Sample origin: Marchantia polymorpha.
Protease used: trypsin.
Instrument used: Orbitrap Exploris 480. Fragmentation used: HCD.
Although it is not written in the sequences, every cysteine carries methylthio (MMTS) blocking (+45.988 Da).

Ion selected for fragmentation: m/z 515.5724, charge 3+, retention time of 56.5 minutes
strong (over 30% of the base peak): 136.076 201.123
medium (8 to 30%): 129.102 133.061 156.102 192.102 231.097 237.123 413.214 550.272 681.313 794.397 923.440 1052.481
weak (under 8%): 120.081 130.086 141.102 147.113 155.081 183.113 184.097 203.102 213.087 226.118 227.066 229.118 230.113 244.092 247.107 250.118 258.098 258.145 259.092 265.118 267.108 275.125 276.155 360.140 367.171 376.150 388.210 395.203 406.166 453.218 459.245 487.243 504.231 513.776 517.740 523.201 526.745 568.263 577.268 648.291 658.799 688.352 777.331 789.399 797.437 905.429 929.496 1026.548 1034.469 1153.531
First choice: DIYTEEIMHHEK (99%)
Modifications: none
Molecular formula: C67H101N17O23S
Precursor error: -1.5 ppm
Explained intensity: 76%
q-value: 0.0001
Precursor neutral mass: 1543.695 Da
Residues whose order the peaks leave open: D1-I2
Peak identities:
a2	201.123
imm. Y	136.076
internal YT-CO	237.123
y3	413.214
y5	681.313
y8	1052.481
y7	923.440
y4	550.272
y6	794.397
y1-H2O	129.102
internal TE	231.097
y9(2+)	577.268
b2	229.118
internal TE-CO	203.102
internal YT-H2O	247.107
internal HH	275.125
y1	147.113
internal TEE	360.140
internal YT	265.118
internal HE	267.108
y9	1153.531
y10(2+)	658.799
y3-H2O	395.203
y2-H2O	258.145
y1-NH3	130.086
y8-H2O(2+)	517.740
internal EE	259.092
y8-H2O	1034.469
y2	276.155
internal YTEE	523.201
internal TE-H2O	213.087
y7-H2O	905.429
y9-H2O(2+)	568.263
y8(2+)	526.745
internal MHH	406.166
y7-H2O(2+)	453.218